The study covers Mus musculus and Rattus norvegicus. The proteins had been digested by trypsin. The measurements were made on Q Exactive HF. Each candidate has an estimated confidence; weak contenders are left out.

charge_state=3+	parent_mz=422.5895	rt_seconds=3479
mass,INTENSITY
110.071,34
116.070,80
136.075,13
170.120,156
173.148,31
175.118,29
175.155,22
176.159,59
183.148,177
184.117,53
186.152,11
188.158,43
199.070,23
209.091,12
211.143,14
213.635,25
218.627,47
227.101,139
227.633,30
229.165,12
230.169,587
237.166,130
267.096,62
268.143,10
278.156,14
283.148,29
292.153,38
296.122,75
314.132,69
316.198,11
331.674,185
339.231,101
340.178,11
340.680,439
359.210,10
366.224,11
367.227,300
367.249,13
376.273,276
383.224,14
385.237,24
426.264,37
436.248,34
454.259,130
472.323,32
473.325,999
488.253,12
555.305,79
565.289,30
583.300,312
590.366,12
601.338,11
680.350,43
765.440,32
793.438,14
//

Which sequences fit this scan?
- (tmt)-HSQ(deam)PIPK(tmt), probability 0.98

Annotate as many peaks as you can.
110.071: Imm-H | 183.148: int. PI-CO | 184.117: b1++ | 211.143: int. PI | 218.627: b2-H2O++ | 227.101: int. Q(deam)P | 227.633: b2++ | 230.169: whole tag | 237.166: y2++ | 283.148: b3-H2O++ | 292.153: b3++ | 296.122: int. SQ(deam)P-H2O | 314.132: int. SQ(deam)P | 331.674: b4-H2O++ | 339.231: a1+ | 340.680: b4++ | 367.227: b1+ | 376.273: y1+ | 426.264: a2+ | 436.248: b2-H2O+ | 454.259: b2+ | 473.325: y2+ | 555.305: a3+ | 565.289: b3-H2O+ | 583.300: b3+ | 680.350: b4+ | 765.440: a5+ | 793.438: b5+

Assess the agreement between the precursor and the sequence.
Theoretical m/z 422.5921; mass error -6.2 ppm.